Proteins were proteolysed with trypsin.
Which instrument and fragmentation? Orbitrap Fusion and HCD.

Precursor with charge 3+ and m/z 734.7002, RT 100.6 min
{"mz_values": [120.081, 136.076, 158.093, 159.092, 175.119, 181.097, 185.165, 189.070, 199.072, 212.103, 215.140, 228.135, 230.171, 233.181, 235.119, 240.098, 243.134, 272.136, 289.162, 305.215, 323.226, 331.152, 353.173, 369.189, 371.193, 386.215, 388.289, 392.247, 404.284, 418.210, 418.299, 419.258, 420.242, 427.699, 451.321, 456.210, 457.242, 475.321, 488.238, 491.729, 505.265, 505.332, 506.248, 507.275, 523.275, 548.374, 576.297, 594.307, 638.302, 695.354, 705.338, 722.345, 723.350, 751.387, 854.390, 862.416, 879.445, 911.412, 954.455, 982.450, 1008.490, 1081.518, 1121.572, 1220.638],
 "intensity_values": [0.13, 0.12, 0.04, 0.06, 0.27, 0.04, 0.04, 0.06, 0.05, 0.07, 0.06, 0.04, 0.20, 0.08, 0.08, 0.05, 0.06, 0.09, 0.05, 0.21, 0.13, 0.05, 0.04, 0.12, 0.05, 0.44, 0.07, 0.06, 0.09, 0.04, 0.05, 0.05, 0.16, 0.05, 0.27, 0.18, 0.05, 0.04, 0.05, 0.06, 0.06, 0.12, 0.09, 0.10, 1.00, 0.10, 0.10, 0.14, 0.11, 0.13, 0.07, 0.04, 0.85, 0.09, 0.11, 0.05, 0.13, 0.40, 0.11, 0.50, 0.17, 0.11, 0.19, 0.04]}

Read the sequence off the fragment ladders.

The uncharged mass of the precursor at m/z 734.7002 (3+) is 2201.079 Da.

y series, C-terminal end first, starting from the mass of water plus a proton (19.018):
y1 175.119: +156.101 = R
y2 289.162: +114.043 = N
y3 386.215: +97.053 = P
y4 523.275: +137.060 = H
y5 638.302: +115.027 = D
y6 751.387: +113.085 = L/I
y7 879.445: +128.058 = Q
y8 1008.490: +129.045 = E
y9 1121.572: +113.082 = L/I
y10 1220.638: +99.066 = V
Delta (MH+ - last y): 981.45 = a stretch that the mass alone does not identify

b fragments, read from the N-terminus, starting with one proton (1.007):
b1 420.242: +419.235 = D with the terminal +304.21
b2 507.275: +87.033 = S
b3 594.307: +87.032 = S
b4 723.350: +129.043 = E
b5 854.390: +131.040 = M
b6 911.412: +57.022 = G
b7 982.450: +71.038 = A
b8 1081.518: +99.068 = V

The match is the peptide [TMTpro]-DSSEMGAVLEQLDHPNR. Its calculated mass is 2201.071 Da. The masses do not tell L from I, so that choice is not read from the ladders.

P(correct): 99%
Matched peaks:
158.093 → y1-NH3
175.119 → y1
189.070 → internal-MG
212.103 → internal-PN
215.140 → internal-LE-CO
228.135 → internal-GAV
235.119 → internal-HP
243.134 → internal-LE
272.136 → y2-NH3
289.162 → y2
305.215 → cleaved tag
369.189 → y3-NH3
371.193 → internal-LEQ
386.215 → y3
392.247 → a1
420.242 → b1
505.265 → y4-H2O
506.248 → y4-NH3
507.275 → b2
523.275 → y4
576.297 → b3-H2O
594.307 → b3
638.302 → y5
695.354 → a4
705.338 → b4-H2O
723.350 → b4
751.387 → y6
854.390 → b5
862.416 → y7-NH3
879.445 → y7
911.412 → b6
954.455 → a7
982.450 → b7
1008.490 → y8
1081.518 → b8
1121.572 → y9
1220.638 → y10